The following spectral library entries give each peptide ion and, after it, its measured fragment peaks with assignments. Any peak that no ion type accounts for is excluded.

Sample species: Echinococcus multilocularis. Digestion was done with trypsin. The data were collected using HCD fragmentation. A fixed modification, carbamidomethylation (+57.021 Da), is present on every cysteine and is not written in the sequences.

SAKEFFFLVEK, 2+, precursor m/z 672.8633
102.06 [0.041] <imm(E)>
120.08 [0.486] <imm(F)>
129.10 [1.000] <y(1)-H2O>
130.09 [0.117] <y(1)-NH3>
131.08 [0.131] <a(2)>
147.11 [0.207] <y(1)>
159.08 [0.048] <b(2)>
185.17 [0.036] <int(LV-CO)>
200.14 [0.068] <int(AK)>
201.12 [0.040] <int(VE-CO)>
213.16 [0.028] <int(LV)>
229.12 [0.047] <int(VE)>
258.14 [0.205] <y(2)-H2O>
267.15 [0.024] <int(FF-CO)>
276.16 [0.106] <y(2)>
277.12 [0.036] <int(EF)>
287.17 [0.035] <b(3)>
295.14 [0.095] <int(FF)>
375.22 [0.115] <y(3)>
398.20 [0.050] <b(4)-H2O>
406.18 [0.035] <int(EFF-H2O)>
408.23 [0.055] <int(FFL)>
416.21 [0.105] <b(4)>
424.19 [0.047] <int(EFF)>
442.21 [0.082] <int(FFF)>
488.31 [0.070] <y(4)>
555.30 [0.034] <int(FFFL)>
563.28 [0.026] <b(5)>
635.38 [0.062] <y(5)>
710.35 [0.033] <b(6)>
782.44 [0.082] <y(6)>
857.41 [0.049] <b(7)>
929.51 [0.123] <y(7)>
970.51 [0.053] <b(8)>
1058.56 [0.111] <y(8)>
Conf.: 0.99

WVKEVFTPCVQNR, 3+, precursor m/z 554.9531
120.08 [0.600] <imm(F)>
133.04 [0.066] <imm(C(cam))>
158.09 [0.044] <y(1)-NH3>
159.09 [0.250] <imm(W)>
175.12 [0.173] <y(1)>
201.12 [0.043] <int(EV-CO)>
229.12 [0.035] <int(EV)>
230.10 [0.111] <int(PC-CO)>
258.09 [0.218] <int(PC)>
258.16 [0.167] <a(2)>
272.14 [0.063] <y(2)-NH3>
286.15 [0.071] <b(2)>
289.16 [0.074] <y(2)>
357.21 [0.050] <int(VKE)>
387.19 [0.332] <y(6)^2>
400.20 [0.069] <y(3)-NH3>
417.22 [0.204] <y(3)>
499.26 [0.049] <y(4)-NH3>
504.28 [0.073] <int(KEVF)>
516.29 [0.402] <y(4)>
526.27 [0.073] <b(4)-NH3>
543.29 [0.074] <b(4)>
642.36 [0.052] <b(5)>
659.30 [0.051] <y(5)-NH3>
676.32 [0.512] <y(5)>
756.35 [0.075] <y(6)-NH3>
773.37 [1.000] <y(6)>
789.43 [0.061] <b(6)>
Conf.: 0.99

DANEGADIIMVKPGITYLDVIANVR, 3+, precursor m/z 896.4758
187.07 [0.147] <b(2)>
199.18 [0.061] <int(II-CO)>
216.10 [0.056] <int(NE-CO)>
217.14 [0.070] <int(IM-CO)>
226.08 [0.103] <int(NE-H2O)>
227.18 [0.078] <int(II)>
228.17 [0.140] <int(VK)>
229.12 [0.086] <int(DI)>
244.09 [0.243] <int(NE)>
245.13 [0.149] <int(IM)>
268.17 [0.057] <int(PGI)>
283.10 [0.059] <b(3)-H2O>
284.09 [0.048] <b(3)-NH3>
301.11 [0.231] <b(3)>
342.20 [0.146] <int(DII)>
357.18 [0.067] <int(GADI)>
358.22 [0.060] <int(IIM)>
373.14 [0.060] <int(EGAD)>
396.26 [0.063] <int(KPGI)>
430.16 [0.095] <b(4)>
459.27 [0.092] <y(4)>
470.15 [0.065] <b(5)-NH3>
473.24 [0.078] <int(DIIM)>
487.18 [0.102] <b(5)>
541.19 [0.055] <b(6)-NH3>
572.36 [0.142] <y(5)>
656.22 [0.098] <b(7)-NH3>
671.42 [0.217] <y(6)>
673.24 [0.060] <b(7)>
715.90 [0.114] <y(13)^2>
769.30 [0.074] <b(8)-NH3>
779.95 [0.323] <y(14)^2>
786.45 [0.285] <y(7)>
829.48 [0.052] <y(15)^2>
899.54 [0.151] <y(8)>
951.55 [0.096] <y(17)^2>
1062.60 [0.130] <y(9)>
1129.65 [0.067] <y(21)^2>
1163.65 [0.229] <y(10)>
1333.75 [0.072] <y(12)>
1430.80 [1.000] <y(13)>
1558.90 [0.151] <y(14)>
Conf.: 0.99

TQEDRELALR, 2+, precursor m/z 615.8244
86.10 [0.543] <imm(L/I)>
88.04 [0.062] <imm(D)>
101.07 [0.208] <imm(Q)>
102.06 [0.077] <imm(E)>
112.09 [0.096] <imm(R-NH3)>
158.09 [0.199] <y(1)-NH3>
175.12 [1.000] <y(1)>
212.10 [0.083] <b(2)-H2O>
217.08 [0.112] <int(ED-CO)>
230.11 [0.236] <b(2)>
245.08 [0.123] <int(ED)>
271.18 [0.115] <y(2)-NH3>
342.22 [0.096] <y(3)-NH3>
359.24 [0.091] <y(3)>
379.24 [0.623] <y(6)^2>
436.75 [0.294] <y(7)^2>
472.32 [0.149] <y(4)>
601.36 [0.112] <y(5)>
606.82 [0.118] <p-H2O^2>
607.31 [0.146] <p-NH3^2>
943.45 [0.190] <b(8)>
984.52 [0.194] <y(8)-NH3>
1028.53 [0.139] <a(9)>
1056.53 [0.141] <b(9)>
Conf.: 0.99